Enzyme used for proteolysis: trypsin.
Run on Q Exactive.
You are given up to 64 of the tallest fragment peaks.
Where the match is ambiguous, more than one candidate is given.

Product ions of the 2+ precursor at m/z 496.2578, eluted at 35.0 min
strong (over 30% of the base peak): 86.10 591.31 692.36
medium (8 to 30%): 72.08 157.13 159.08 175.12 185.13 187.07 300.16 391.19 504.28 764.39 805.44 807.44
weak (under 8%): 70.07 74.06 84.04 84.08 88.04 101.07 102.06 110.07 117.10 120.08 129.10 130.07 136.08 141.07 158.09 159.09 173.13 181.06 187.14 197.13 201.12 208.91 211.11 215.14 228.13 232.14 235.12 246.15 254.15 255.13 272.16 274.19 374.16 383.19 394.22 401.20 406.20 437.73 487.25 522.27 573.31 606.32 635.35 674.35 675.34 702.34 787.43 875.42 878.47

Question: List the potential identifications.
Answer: DALTSLSER - 99%

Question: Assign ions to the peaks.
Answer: imm. L/I (86.10); y6+ (692.36); y5+ (591.31); b2+ (187.07); a2+ (159.08); y1+ (175.12); internal-AL (185.13); y7+ (805.44); y3+ (391.19); internal-AL-CO (157.13); y4+ (504.28); b3+ (300.16); internal-LT (215.14); internal-LT-CO (187.14); imm. E-H2O (84.04); y3-NH3+ (374.16); y6-H2O+ (674.35); imm. T (74.06); b4-H2O+ (383.19); precursor-H2O++ (487.25); y7-H2O+ (787.43); a1+ (88.04); y1-NH3+ (158.09); b4+ (401.20); internal-SL (201.12); internal-SL-CO (173.13); internal-LT-H2O (197.13); y7-H2O++ (394.22); imm. E (102.06); a3+ (272.16)

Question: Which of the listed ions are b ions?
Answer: b2, b3 and b4.

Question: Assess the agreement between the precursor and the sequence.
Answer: We calculate m/z 496.2564, so the error is +2.9 ppm.

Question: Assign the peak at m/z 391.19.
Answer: That peak, m/z 391.19, is y3+: the last 3 residues (SER), charge 1+.